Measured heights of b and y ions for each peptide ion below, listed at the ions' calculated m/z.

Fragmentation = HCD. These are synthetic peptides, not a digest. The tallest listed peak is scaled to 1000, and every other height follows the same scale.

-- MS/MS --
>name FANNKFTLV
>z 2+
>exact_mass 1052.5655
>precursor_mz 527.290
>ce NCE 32
m/e,height,assignment
118.086,968,y1
219.113,666,b2
231.170,560,y2
333.156,153,b3
412.208,109,b7^2
575.294,418,b5
607.381,230,y5
721.424,161,y6
722.362,350,b6
823.410,1000,b7
835.467,550,y7
906.504,278,y8
936.494,322,b8

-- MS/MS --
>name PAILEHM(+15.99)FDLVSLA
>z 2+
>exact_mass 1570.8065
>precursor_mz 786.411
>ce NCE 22
m/e,height,assignment
203.139,267,y2
282.181,108,b3
290.171,427,y3
389.239,146,y4
535.752,234,b9^2
592.294,668,b10^2
641.829,681,b11^2
685.345,1000,b12^2
741.887,162,b13^2
955.471,50,b8
1070.498,130,b9
1183.582,296,b10
1282.650,565,b11
1369.682,120,b12

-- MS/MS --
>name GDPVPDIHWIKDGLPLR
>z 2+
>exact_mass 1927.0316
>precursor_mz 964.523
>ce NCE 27
m/e,height,assignment
175.119,23,y1
270.108,86,b3
369.177,56,b4
385.256,55,y3
555.361,119,y5
670.388,21,y6
674.398,91,y11^2
780.438,613,y13^2
798.483,27,y7
829.972,19,y14^2
831.400,17,b8
878.499,1000,y15^2
911.567,50,y8
1097.647,69,y9
1234.705,84,y10
1347.790,39,y11
1373.685,52,b12
1559.869,97,y13

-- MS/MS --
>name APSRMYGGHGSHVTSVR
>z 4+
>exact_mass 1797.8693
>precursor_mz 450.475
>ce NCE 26
m/e,height,assignment
169.097,38,b2
175.119,35,y1
231.637,5,y4^2
274.187,5,y2
281.171,47,y5^2
327.174,34,y9^3
346.181,9,y10^3
349.701,37,y6^2
361.219,113,y3
365.188,9,y11^3
412.230,7,b4
413.521,55,b12^3
421.728,136,y8^2
446.544,13,b13^3
462.267,429,y4
479.222,8,b9^2
480.226,35,b14^3
490.257,61,y9^2
507.732,7,b10^2
515.256,9,y14^3
518.768,27,y10^2
543.271,18,b5
544.267,590,y15^3
547.279,121,y11^2
551.248,25,b11^2
561.336,101,y5
576.618,1000,y16^3
619.778,240,b12^2
628.810,31,y12^2
694.330,19,y13^2
698.394,19,y6
763.352,8,b15^2
763.356,8,b7
785.426,7,y7
820.377,24,b8
842.448,24,y8
1101.489,7,b11

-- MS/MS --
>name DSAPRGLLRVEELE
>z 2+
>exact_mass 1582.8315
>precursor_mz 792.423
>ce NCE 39
m/e,height,assignment
148.060,231,y1
203.066,193,b2
261.145,160,y2
274.103,14,b3
483.778,144,b9^2
527.257,45,b5
597.833,141,b11^2
655.875,152,y11^2
662.354,225,b12^2
691.394,67,y12^2
697.363,68,b7
718.896,42,b13^2
734.910,1000,y13^2
774.399,47,y6
810.447,88,b8
887.483,85,y7
1000.567,41,y8
1057.589,260,y9

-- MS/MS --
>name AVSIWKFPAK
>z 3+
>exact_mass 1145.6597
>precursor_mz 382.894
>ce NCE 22
m/e,height,assignment
147.113,34,y1
158.105,3,y3^2
171.113,117,b2
218.150,9,y2
231.639,5,y4^2
258.145,8,b3
295.687,3,y5^2
315.203,47,y3
343.205,1,b6^2
371.229,4,b4
388.726,155,y6^2
416.739,1,b7^2
445.268,54,y7^2
462.271,75,y4
488.784,1000,y8^2
538.319,192,y9^2
557.308,4,b5
590.366,59,y5
685.403,3,b6
776.445,227,y6
832.472,5,b7
889.529,6,y7
929.524,3,b8
976.561,3,y8

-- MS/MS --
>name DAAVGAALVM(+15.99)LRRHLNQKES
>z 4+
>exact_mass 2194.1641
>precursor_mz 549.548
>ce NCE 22
m/e,height,assignment
106.050,12,y1
187.071,170,b2
258.108,263,b3
357.177,111,b4
414.198,12,b5
493.273,8,b14^3
509.612,8,y12^3
530.968,8,b15^3
547.307,15,y13^3
556.273,4,b7
570.986,36,y14^3
594.665,75,y15^3
613.672,1000,y16^3
646.695,471,y17^3
670.374,421,y18^3
697.381,15,b19^3
739.406,12,b14^2
820.457,5,y13^2
855.975,4,y14^2
920.005,17,y16^2

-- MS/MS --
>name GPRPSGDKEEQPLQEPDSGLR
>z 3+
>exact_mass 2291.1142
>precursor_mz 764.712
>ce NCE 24
m/e,height,assignment
175.119,75,y1
311.183,169,b3
322.672,27,y6^2
345.224,22,y3
398.209,38,b8^2
432.257,624,y4
451.222,31,y8^2
462.730,128,b9^2
495.267,30,b5
507.764,24,y9^2
527.252,232,b10^2
547.283,31,y5
552.289,17,b6
556.291,875,y10^2
591.281,1000,b11^2
620.320,149,y11^2
639.807,193,b12^2
644.336,766,y6
667.316,162,b7
696.349,541,b13^2
749.363,20,y13^2
760.379,389,b14^2
773.379,456,y7
795.411,80,b8
813.410,62,y14^2
824.900,422,b15^2
901.437,403,y8
924.453,74,b9
930.940,399,b17^2
991.477,48,y18^2
1014.521,123,y9
1053.496,127,b10
1059.509,22,b20^2
1111.574,792,y10
1181.555,329,b11
1239.633,41,y11
1368.675,30,y12

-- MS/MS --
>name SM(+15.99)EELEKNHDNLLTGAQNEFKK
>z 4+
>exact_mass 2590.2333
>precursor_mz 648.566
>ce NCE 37
m/e,height,assignment
147.113,586,y1
235.075,978,b2
275.208,494,y2
333.184,62,y5^2
364.117,418,b3
422.276,620,y3
432.732,129,y7^2
448.523,211,b11^3
461.243,163,y8^2
489.216,82,b8^2
493.160,313,b4
511.767,234,y9^2
551.319,299,y4
568.309,73,y10^2
606.244,152,b5
615.259,207,b10^2
665.362,858,y5
672.280,1000,b11^2
728.822,517,b12^2
735.287,68,b6
793.420,311,y6
864.457,285,y7
921.479,730,y8
1022.527,851,y9
1135.611,185,y10

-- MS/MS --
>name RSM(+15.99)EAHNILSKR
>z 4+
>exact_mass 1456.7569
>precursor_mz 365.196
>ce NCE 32
m/e,height,assignment
175.119,364,y1
195.627,46,y3^2
196.092,46,b3^2
244.140,113,b2
252.169,27,y4^2
260.613,17,b4^2
289.843,50,y7^3
296.131,7,b5^2
303.214,166,y2
308.711,8,y5^2
313.523,34,y8^3
364.661,361,b6^2
365.732,22,y6^2
385.857,13,b10^3
390.246,1000,y3
391.176,138,b3
421.682,843,b7^2
434.262,198,y7^2
469.780,54,y8^2
478.224,60,b8^2
503.330,379,y4
520.218,151,b4
534.301,12,y9^2
591.255,130,b5
616.414,88,y5
728.314,65,b6
730.457,163,y6
842.357,18,b7

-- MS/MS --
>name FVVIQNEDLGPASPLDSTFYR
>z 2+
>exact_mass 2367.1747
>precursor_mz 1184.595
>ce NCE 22
m/e,height,assignment
175.119,175,y1
247.144,158,b2
338.182,159,y2
346.213,330,b3
459.297,136,b4
485.251,151,y3
586.298,102,y4
587.355,186,b5
673.330,195,y5
701.398,107,b6
788.357,146,y6
830.441,179,b7
945.468,232,b8
955.450,156,y17^2
998.494,812,y8
1011.992,283,y18^2
1058.552,484,b9
1061.526,130,y19^2
1085.526,445,y9
1115.573,405,b10
1156.563,81,y10
1253.616,716,y11
1283.663,171,b12
1310.638,1000,y12
1370.695,186,b13
1423.722,158,y13
1538.749,197,y14
1580.832,48,b15
1667.791,80,y15
1781.834,116,y16

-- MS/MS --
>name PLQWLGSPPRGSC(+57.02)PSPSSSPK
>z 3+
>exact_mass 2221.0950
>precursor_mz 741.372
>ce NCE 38
m/e,height,assignment
147.113,537,y1
211.144,1000,b2
244.166,989,y2
331.198,258,y3
339.203,600,b3
418.230,63,y4
505.262,51,y5
525.282,69,b4
602.314,190,y6
689.346,44,y7
720.849,95,y14^2
786.399,106,y8
792.875,178,y16^2
849.417,105,y17^2
942.457,36,y18^2
1006.486,46,y19^2

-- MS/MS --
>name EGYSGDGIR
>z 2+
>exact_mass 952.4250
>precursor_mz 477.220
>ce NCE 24
m/e,height,assignment
175.119,116,y1
187.071,74,b2
288.203,38,y2
302.656,100,y6^2
345.224,209,y3
350.135,49,b3
384.188,187,y7^2
412.698,8,y8^2
437.167,12,b4
460.251,260,y4
517.273,1000,y5
604.305,977,y6
767.368,135,y7
824.390,63,y8